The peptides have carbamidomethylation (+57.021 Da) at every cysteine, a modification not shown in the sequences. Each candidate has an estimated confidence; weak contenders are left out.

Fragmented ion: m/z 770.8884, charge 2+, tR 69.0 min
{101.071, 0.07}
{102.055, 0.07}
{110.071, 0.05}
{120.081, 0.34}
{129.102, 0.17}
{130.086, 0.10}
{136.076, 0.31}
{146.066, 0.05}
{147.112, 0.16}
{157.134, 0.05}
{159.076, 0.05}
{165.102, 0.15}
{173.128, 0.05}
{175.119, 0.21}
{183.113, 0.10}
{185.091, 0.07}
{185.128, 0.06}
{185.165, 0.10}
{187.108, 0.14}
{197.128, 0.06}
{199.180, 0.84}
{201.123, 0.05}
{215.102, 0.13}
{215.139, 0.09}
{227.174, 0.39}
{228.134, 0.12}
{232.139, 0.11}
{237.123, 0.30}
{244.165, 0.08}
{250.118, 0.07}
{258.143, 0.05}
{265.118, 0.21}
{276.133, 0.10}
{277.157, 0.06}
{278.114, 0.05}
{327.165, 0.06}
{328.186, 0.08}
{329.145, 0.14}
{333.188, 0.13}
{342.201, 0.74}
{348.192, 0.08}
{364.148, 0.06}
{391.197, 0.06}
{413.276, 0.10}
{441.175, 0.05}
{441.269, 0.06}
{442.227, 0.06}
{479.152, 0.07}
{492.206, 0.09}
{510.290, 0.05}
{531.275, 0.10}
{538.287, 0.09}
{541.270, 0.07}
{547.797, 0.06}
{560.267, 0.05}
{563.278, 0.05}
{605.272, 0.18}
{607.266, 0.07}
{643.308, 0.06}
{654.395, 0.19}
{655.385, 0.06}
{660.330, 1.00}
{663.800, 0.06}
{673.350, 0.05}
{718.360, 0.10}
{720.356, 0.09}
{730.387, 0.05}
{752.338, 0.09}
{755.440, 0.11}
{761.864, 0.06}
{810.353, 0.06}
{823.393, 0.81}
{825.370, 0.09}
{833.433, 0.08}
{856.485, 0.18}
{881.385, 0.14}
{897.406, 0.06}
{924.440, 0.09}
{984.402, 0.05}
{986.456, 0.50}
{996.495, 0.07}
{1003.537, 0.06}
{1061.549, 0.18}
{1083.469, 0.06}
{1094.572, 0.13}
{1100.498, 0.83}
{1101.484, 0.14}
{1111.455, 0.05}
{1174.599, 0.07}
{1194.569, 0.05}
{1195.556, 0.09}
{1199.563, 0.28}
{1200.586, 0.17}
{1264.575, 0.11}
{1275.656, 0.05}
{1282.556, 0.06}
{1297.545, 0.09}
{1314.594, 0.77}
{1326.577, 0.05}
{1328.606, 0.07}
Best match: IIDVNYYPTETGR (99%)
Modified residues: none
Molecular formula: C69H105N17O23
Monoisotopic mass: 1539.7569 Da
Precursor mass error: +3.5 ppm
Intensity explained: 56%
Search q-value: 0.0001
Species: Marchantia polymorpha
Order taken from the database: T9-E10
Annotation:
y1: 175.119
y2: 232.139
y3: 333.188
y5: 563.278
y6: 660.330
y7: 823.393
y8: 986.456
y9: 1100.498
y10: 1199.563
y11: 1314.594
b2: 227.174
b3: 342.201
b4: 441.269
y6-NH3: 643.308
y9-NH3: 1083.469
b5-NH3: 538.287
a2: 199.180
a4: 413.276
internal TG: 159.076
internal DV-CO: 187.108
internal DV: 215.102
internal NY-CO: 250.118
internal NY: 278.114
internal IDV: 328.186
internal DVN: 329.145
internal NYY: 441.175
internal IDVN: 442.227
internal DVNY: 492.206
imm(E): 102.055
imm(Y): 136.076

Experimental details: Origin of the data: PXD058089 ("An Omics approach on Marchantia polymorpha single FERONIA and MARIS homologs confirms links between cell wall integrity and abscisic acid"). The sample comes from Marchantia polymorpha. Conditions of this sample: run type: fraction series; material: thallus with rhizoids; pooled conditions: Tak-1, Tak-2, Mpfer-1, Mpmri-1; extract: strong cation exchange fractionation; fraction: SCX fraction 5. Digestion of the proteins employed trypsin. Note that the data were acquired on Q Exactive Plus with HCD fragmentation.